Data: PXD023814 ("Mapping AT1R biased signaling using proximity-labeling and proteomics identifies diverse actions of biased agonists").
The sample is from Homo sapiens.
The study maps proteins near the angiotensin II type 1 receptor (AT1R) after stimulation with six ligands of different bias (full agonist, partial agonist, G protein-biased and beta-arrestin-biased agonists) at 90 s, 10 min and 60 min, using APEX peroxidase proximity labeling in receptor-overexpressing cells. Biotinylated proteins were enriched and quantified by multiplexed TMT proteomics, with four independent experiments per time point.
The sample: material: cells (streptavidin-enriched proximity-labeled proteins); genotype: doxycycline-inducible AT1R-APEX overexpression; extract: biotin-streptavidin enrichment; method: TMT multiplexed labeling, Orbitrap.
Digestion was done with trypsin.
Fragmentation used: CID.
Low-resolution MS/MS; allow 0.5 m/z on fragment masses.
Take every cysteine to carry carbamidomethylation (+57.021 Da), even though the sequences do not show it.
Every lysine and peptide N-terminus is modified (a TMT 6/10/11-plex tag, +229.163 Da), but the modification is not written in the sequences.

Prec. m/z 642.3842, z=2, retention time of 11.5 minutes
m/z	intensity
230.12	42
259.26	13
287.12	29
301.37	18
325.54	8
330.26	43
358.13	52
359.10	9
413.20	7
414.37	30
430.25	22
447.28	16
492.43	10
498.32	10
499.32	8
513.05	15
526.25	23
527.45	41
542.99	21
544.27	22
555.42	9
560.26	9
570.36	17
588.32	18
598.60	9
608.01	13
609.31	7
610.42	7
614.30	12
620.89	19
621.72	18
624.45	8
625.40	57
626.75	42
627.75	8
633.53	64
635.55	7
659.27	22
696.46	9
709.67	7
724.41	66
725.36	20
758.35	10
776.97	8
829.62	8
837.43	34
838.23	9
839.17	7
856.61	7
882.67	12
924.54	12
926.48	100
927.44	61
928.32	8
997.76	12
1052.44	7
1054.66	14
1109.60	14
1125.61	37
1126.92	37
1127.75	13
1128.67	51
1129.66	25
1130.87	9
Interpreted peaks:
259.26  a1+
287.12  b1+
330.26  a2+ or y6++
358.13  b2+
359.10  b2+ 13C
447.28  y4+
498.32  a4+
526.25  b4+
560.26  y5+
625.40  b5+
633.53  precursor-H2O++
659.27  y6+
724.41  b6+
725.36  b6+ 13C
758.35  y7+
837.43  b7+
924.54  b8+
926.48  y9+
927.44  y9+ 13C
1052.44  b9+
1109.60  b10+
Call: GAPAVVISQGR
ID confidence: secure, 99%
Other candidates: none close
Modified residues: only the fixed ones
Formula: C53[13C]4H99N16[15N]O16
Precursor error: -1.7 ppm
Intensity explained: 49%
Bond coverage: 9 of 10